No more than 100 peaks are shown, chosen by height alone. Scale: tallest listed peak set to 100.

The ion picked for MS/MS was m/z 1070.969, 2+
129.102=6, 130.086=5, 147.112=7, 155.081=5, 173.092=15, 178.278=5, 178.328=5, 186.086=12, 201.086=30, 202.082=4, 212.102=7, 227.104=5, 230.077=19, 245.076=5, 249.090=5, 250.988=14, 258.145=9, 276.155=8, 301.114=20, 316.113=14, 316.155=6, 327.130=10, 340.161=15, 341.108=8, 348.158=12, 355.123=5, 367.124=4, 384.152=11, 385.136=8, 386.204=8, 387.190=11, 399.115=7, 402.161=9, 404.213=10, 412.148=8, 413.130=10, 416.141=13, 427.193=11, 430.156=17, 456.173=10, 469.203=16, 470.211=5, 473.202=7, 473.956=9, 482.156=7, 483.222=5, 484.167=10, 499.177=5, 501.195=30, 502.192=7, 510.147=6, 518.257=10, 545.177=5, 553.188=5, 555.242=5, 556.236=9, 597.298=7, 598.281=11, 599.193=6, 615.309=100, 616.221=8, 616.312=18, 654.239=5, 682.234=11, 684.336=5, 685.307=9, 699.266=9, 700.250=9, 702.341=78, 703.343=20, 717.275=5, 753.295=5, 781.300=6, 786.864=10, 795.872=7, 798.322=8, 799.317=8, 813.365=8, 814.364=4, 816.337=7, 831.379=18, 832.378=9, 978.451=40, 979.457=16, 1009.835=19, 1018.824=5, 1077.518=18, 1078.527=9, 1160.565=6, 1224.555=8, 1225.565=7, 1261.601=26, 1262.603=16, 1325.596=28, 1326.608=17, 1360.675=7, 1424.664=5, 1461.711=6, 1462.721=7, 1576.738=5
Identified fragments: 147.11 y(1), 276.16 y(2), 404.21 y(3), 518.26 y(4), 615.31 y(5), 702.34 y(6), 831.38 y(7), 978.45 y(8), 1077.52 y(9), 1224.56 y(10), 1325.60 y(11), 1424.66 y(12), 201.09 b(2), 316.11 b(3), 430.16 b(4), 501.20 b(5), 616.22 b(6), 717.28 b(7), 816.34 b(8), 129.10 y(1)-H2O, 130.09 y(1)-NH3, 258.15 y(2)-H2O, 386.20 y(3)-H2O, 387.19 y(3)-NH3, 597.30 y(5)-H2O, 598.28 y(5)-NH3, 684.34 y(6)-H2O, 685.31 y(6)-NH3, 813.37 y(7)-H2O, 1261.60 y(11)-CH4SO, 1360.68 y(12)-CH4SO, 1461.71 y(13)-CH4SO, 1576.74 y(14)-CH4SO, 412.15 b(4)-H2O, 413.13 b(4)-NH3, 484.17 b(5)-NH3, 599.19 b(6)-NH3, 798.32 b(8)-H2O, 173.09 a(2), 402.16 a(4), 473.20 a(5), 186.09 int NA, 202.08 int DN-CO, 212.10 int PN, 230.08 int DN, 245.08 int ED, 249.09 int TM[Oxidation], 301.11 int DNA, 340.16 int PNQ, 348.16 int VTM[Oxidation], 416.14 int DNAD, 427.19 int SPNQ, 469.20 int PNQE, 616.31 y(5) M+1, 703.34 y(6) M+1, 814.36 y(7)-H2O M+1, 832.38 y(7) M+1, 979.46 y(8) M+1, 1078.53 y(9) M+1, 1225.57 y(10) M+1, 1262.60 y(11)-CH4SO M+1, 1326.61 y(11) M+1, 1462.72 y(13)-CH4SO M+1
Proposed peptide: AEDNADTVTM[Oxidation]VFESPNQEK
Conf.: 99%
Elemental formula: C88H137N23O37S
Theoretical neutral mass: 2139.9266 Da
Cleavages seen: 17 of 18
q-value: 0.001
Order not fixed by the main ion series: A1-E2

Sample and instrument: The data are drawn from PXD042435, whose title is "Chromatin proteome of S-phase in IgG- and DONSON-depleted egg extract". Species of origin: Xenopus laevis. The protein sample was treated with trypsin for digestion. Instrument used: Orbitrap Fusion Lumos.